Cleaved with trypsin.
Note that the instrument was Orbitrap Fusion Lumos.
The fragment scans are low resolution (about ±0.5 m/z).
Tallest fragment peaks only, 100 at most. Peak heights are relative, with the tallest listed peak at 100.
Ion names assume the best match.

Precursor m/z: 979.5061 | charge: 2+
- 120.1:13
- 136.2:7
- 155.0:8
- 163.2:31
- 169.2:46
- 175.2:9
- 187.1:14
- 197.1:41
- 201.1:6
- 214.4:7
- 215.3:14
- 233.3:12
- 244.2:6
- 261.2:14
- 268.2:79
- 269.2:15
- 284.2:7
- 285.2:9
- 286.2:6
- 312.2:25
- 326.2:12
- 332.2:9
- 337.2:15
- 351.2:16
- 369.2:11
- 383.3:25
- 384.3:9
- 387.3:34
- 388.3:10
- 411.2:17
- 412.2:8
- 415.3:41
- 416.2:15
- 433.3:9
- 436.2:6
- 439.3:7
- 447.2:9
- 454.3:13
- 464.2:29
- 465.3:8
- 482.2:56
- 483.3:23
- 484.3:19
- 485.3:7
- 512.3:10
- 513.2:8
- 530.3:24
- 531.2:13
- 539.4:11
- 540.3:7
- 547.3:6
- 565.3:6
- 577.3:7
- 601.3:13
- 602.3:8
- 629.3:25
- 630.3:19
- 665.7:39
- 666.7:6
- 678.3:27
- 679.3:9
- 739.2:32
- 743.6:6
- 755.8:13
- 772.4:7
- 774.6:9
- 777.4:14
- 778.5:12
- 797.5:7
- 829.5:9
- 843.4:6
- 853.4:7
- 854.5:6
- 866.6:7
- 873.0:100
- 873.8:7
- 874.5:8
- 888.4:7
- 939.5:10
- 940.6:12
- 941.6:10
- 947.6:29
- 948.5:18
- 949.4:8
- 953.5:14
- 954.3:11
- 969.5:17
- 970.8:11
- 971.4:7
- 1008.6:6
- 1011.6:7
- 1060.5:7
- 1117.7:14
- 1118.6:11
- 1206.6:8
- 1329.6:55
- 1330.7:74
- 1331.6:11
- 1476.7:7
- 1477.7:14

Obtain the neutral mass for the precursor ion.
The expression (m/z − 1.00728) × 2 evaluates to 1956.998 Da.

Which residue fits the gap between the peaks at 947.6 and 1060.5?
The peaks are 112.9 apart, matching leucine or isoleucine (L/I) with residue mass 113.1.

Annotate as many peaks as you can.
y1 = 175.2, y4 = 577.3, y5 = 678.3, y6 = 777.4, y8 = 947.6, y9 = 1060.5, y10 = 1117.7, y12 = 1329.6, y12^2+ = 665.7, y13^2+ = 739.2, y14^2+ = 774.6, y16^2+ = 873.0, b3 = 312.2, b4 = 411.2, b5 = 482.2, b6 = 629.3, b10 = 1011.6, y3-17 = 447.2, b2-18 = 197.1, a2 = 187.1, a3 = 284.2, a4 = 383.3, a5 = 454.3, a6 = 601.3, y3 or b5-18 = 464.2, p-18^2+ = 970.8, F immonium = 120.1, b5 isotope = 483.3, y5 isotope = 679.3, y8 isotope = 948.5, y10 isotope = 1118.6

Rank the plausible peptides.
DVPVAFPDGLGLVTIC[+57.0215]ER (99%)

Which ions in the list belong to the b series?
b3, b4, b5, b6 and b10.